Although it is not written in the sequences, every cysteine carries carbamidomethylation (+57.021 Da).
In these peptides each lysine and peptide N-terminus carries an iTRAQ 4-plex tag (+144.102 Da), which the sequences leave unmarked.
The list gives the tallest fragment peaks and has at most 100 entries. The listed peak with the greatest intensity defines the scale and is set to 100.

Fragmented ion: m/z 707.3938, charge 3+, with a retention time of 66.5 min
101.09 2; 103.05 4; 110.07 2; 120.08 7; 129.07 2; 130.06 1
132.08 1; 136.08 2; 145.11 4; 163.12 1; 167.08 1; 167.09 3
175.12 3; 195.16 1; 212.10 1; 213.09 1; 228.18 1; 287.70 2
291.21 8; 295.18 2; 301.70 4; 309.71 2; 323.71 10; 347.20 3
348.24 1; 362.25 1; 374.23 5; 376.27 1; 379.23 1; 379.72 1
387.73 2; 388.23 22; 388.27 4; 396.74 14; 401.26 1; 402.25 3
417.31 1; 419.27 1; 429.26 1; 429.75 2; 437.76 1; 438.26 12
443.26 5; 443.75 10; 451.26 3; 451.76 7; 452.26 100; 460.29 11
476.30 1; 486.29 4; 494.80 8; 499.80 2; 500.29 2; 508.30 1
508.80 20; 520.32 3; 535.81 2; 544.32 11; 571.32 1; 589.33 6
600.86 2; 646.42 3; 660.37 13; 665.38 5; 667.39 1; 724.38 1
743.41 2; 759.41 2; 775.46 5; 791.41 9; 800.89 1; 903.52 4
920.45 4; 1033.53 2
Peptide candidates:
1. KTQEQLALEMAELTAR [0.99]
Precursor mass error: +2.1 ppm; Bond coverage: 13 of 15; Protein match: Moesin (MSN, P26038); Position in protein: 412-427
Peak annotations: 175.12 y1 +R | 347.20 y3 +TA | 460.29 y4 +L | 589.33 y5 +E | 660.37 y6 +A | 791.41 y7 +M | 920.45 y8 +E | 1033.53 y9 +L | 417.31 b1 +K | 646.42 b3 +TQ | 323.71 b3^2 | 775.46 b4 +E | 388.23 b4^2 | 903.52 b5 +Q | 452.26 b5^2 | 508.80 b6^2 +L | 544.32 b7^2 +A | 600.86 b8^2 +L | 665.38 b9^2 +E | 571.32 y5-18 | 379.23 b4-18^2 | 379.72 b4-17^2 | 443.75 b5-17^2 | 499.80 b6-18^2 | 500.29 b6-17^2 | 535.81 b7-17^2 | 145.11 tag ion

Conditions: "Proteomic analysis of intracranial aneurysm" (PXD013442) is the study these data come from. The sample was taken from Homo sapiens. Experimental condition: material: brain vessel tissue; groups in itraq mix: control and three intracranial aneurysm subgroups (pooled). Peptides were generated by digestion with trypsin. Recorded with HCD fragmentation (instrument: LTQ Orbitrap).